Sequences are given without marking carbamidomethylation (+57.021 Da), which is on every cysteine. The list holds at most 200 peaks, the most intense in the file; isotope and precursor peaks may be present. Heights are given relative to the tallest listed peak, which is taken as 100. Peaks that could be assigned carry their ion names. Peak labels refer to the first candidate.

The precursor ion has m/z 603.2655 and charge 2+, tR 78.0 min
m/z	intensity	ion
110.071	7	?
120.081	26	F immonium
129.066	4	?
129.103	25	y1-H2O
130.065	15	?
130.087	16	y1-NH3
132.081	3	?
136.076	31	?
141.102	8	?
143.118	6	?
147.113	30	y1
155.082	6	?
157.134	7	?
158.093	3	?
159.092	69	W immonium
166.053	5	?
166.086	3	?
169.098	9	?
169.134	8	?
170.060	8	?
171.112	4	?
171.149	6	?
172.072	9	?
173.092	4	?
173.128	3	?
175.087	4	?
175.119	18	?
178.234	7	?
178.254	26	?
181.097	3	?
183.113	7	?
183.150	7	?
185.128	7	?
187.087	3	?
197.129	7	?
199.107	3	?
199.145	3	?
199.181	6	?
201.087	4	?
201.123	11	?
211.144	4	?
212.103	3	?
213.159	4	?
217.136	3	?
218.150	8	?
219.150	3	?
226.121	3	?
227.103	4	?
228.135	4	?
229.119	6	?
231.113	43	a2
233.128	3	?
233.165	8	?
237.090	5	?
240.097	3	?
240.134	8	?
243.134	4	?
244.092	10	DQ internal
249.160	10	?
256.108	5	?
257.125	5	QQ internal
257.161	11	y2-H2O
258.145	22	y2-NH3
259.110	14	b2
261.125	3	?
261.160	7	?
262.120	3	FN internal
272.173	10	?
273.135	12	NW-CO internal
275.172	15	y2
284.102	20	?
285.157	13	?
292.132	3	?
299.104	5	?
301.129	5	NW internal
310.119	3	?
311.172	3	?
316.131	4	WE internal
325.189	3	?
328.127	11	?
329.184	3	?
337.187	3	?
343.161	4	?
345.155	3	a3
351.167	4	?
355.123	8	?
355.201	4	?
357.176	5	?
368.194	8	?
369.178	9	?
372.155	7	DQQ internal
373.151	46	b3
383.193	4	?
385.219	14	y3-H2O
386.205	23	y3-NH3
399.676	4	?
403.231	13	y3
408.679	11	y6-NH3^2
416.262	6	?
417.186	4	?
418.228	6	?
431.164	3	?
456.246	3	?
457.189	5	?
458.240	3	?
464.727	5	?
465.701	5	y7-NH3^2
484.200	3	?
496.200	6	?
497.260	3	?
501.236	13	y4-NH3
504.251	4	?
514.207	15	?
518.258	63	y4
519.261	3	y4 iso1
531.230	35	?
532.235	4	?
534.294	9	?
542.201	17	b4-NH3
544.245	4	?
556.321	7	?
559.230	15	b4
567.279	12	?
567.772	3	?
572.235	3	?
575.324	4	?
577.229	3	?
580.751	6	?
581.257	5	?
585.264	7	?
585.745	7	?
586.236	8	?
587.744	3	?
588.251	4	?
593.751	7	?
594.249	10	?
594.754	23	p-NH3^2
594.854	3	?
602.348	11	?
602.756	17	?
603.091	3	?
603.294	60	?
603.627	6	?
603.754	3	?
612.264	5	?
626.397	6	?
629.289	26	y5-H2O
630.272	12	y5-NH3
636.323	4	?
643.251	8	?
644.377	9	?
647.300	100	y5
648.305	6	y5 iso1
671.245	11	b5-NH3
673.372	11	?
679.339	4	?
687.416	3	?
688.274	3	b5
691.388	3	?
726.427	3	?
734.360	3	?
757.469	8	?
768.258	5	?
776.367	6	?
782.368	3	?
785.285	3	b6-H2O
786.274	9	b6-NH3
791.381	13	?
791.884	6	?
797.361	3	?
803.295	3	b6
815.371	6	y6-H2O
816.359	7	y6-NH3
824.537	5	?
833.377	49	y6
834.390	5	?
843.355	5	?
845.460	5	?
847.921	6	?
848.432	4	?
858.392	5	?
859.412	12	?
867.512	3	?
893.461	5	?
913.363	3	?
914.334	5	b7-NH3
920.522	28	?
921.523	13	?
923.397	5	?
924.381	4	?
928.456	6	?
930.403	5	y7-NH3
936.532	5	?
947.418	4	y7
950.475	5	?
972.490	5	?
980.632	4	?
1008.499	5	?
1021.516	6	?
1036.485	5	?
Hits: {"[Gln->pyro-Glu]-QFNWEDQQK": 0.99}
Intensity explained: 43%
Bonds covered: 7 of 8
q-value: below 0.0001
Probably mixed in: VVDMAFAGGLAR [z=2] - 175.12 y1, 199.15 b2, 416.26 y4, 691.39 y7, 734.36 b7, 791.38 b8, 1008.50 y10

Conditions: The sample derives from Moorella thermoacetica ATCC 39073. Sample conditions: strain: ATCC 39073. Cleaved with trypsin. Spectra were acquired by HCD fragmentation; the instrument was Orbitrap Fusion Lumos.